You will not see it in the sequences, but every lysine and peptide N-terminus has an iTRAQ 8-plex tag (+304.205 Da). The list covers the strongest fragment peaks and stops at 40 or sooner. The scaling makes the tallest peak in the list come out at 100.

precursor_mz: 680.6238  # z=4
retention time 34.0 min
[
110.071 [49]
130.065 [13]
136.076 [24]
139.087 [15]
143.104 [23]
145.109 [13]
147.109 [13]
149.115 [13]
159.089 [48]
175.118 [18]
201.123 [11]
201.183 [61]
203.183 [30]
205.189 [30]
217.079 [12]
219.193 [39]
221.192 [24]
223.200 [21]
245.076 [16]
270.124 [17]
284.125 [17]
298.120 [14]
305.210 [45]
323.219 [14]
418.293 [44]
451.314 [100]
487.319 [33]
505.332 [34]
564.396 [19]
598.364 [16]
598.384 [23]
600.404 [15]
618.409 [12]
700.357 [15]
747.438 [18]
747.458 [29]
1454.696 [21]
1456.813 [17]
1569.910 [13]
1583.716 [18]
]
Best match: ISIEMNGTLEDQLNHLKR
Confidence in the match: fairly confident
Chemical formula: C103[13C]14H199N33[15N]2O36S
Precursor mass error: -10.5 ppm
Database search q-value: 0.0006
Source protein: Actinin alpha 4 (ACTN4, A0ABI8AA22)
Protein's organism: Felis catus
Annotation: 110.07 immonium H | 305.21 tag ion | 418.29 b1 | 505.33 b2 | 487.32 b2-H2O | 747.46 b4 | 175.12 y1 | 1456.81 y9 | 598.36 y7-NH3^2+ | 600.40 b3-H2O | 1569.91 y10 | 618.41 b3

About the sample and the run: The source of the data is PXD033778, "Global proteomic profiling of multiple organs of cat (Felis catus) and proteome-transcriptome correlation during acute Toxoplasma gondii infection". The biological source of the sample is Felis catus. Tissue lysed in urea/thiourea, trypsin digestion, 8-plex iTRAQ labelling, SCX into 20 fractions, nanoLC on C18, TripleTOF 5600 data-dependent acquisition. Sample details: time: 7 days post-infection. Digest: trypsin. Spectra from TripleTOF 5600.